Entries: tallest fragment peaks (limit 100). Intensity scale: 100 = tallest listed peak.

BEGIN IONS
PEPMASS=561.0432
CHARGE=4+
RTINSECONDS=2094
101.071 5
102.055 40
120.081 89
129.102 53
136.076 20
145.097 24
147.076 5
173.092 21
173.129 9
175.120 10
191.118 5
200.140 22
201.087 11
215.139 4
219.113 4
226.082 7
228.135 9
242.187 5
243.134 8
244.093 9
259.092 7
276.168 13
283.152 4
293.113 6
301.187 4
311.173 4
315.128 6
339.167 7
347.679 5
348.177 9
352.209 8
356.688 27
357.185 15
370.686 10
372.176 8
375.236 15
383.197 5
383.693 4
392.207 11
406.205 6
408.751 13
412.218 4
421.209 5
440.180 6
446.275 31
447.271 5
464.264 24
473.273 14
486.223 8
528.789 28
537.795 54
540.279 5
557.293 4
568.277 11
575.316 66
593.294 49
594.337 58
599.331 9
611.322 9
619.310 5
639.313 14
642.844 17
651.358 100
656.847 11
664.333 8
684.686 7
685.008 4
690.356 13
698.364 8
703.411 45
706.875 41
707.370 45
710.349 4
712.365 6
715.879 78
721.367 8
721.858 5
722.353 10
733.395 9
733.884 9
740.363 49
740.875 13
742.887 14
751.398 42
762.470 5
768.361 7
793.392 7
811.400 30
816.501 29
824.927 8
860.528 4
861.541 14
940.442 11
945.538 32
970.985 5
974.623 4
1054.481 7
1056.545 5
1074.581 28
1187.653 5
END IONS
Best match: TAKYEFAENLEELKEAVTR, 0.99
Modified residues: none
Calculated monoisotopic mass: 2240.1325 Da
Mass error: +5.0 ppm
Bond coverage: 16 of 18
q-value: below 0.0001
Species: Methanococcus maripaludis
Observed mass: 2240.144 Da
Residues whose order the peaks leave open: T1-A2, Y4-E5
Peak identities: y11++ (651.358), immonium F (120.081), y12++ (715.879), y5 (575.316), y10++ (594.337), y9++ (537.795), b6 (740.363), b5 (593.294), y12-NH3++ (707.370), y6 (703.411), y13++ (751.398), y12-H2O++ (706.875), immonium E (102.055), y8 (945.538), y4 (446.275), b7 (811.400), y7 (816.501), y9 (1074.581), y9-H2O++ (528.789), a2 (145.097), y8-H2O++ (464.264), internal-AK (200.140), b2 (173.092), immonium Y (136.076), y11-NH3++ (642.844), y3 (375.236), y8++ (473.273), y13-NH3++ (742.887), y17+++ (690.356), y7++ (408.751), y2 (276.168), internal-AE (201.087), b8 (940.442), internal-KYEF (568.277), y1 (175.120), b6++ (370.686), b6-H2O (722.353), internal-NL (228.135), internal-EN (244.093), internal-LEE (372.176), y6++ (352.209), internal-ENLE (486.223), internal-LE (243.134), y14++ (824.927), internal-EE (259.092), b7-H2O (793.392), internal-EN-H2O (226.082), b9 (1054.481), internal-YEF (440.180), b7++ (406.205), a6 (712.365), internal-YE (293.113), internal-AEN (315.128), y16++ (970.985), internal-KYE (421.209), internal-FA-CO (191.118), internal-LK (242.187), internal-FA (219.113), b3 (301.187), internal-LE-CO (215.139)

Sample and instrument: Species in the dataset: Nitratidesulfovibrio vulgaris str. Hildenborough and Methanococcus maripaludis S2. Proteolysis: trypsin. The peptide ions were fragmented by HCD; the mass spectrometer was Orbitrap Exploris 480.